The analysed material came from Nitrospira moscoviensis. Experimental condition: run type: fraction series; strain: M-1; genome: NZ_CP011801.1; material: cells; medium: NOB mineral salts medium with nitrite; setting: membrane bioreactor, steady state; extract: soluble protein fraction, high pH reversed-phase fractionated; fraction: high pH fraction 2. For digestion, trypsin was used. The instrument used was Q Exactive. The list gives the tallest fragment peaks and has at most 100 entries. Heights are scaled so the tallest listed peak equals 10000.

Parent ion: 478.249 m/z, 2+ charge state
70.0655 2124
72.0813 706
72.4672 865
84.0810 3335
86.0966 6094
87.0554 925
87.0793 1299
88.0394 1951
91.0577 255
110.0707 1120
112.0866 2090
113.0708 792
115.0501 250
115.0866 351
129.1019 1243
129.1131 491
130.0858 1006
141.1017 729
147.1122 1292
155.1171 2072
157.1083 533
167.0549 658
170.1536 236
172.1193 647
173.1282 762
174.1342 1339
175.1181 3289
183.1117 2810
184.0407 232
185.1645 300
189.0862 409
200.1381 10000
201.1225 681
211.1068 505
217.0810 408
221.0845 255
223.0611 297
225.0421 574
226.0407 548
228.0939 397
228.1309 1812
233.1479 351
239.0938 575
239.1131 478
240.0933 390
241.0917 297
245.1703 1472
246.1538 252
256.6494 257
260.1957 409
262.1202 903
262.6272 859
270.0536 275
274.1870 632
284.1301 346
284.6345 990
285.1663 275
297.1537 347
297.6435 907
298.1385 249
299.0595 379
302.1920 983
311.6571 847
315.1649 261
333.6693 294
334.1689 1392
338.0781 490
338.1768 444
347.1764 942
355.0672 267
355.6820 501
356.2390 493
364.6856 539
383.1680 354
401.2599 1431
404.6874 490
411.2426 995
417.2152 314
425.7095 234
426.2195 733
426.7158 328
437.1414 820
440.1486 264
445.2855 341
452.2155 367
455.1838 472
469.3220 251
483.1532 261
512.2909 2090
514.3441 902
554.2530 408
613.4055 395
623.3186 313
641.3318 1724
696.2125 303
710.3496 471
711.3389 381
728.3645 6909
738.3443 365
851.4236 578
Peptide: NLSETHVR
Reliability: 0.99
Alternative assignments: none
PTMs: none | Theoretical neutral mass: 954.4883 Da | Explained intensity: 51% | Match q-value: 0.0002
Explained peaks: 72.08 Imm-V, 86.10 Imm-L/I, 87.06 a(1), 110.07 Imm-H, 112.09 Imm-R-NH3, 129.11 Imm-R, 157.11 y(1)-H2O, 173.13 internal-LS-CO, 175.12 y(1), 183.11 internal-LS-H2O, 189.09 internal-SE-CO, 200.14 a(2), 201.12 internal-LS, 211.11 b(2)-NH3, 217.08 internal-SE, 228.13 b(2), 239.11 internal-TH, 256.65 y(4)++, 274.19 y(2), 297.15 b(3)-H2O, 298.14 b(3)-NH3, 315.16 b(3), 355.68 y(6)-H2O++, 364.69 y(6)++, 411.24 y(3), 455.18 internal-SETH, 512.29 y(4), 623.32 y(5)-H2O, 641.33 y(5), 710.35 y(6)-H2O, 711.34 y(6)-NH3, 728.36 y(6)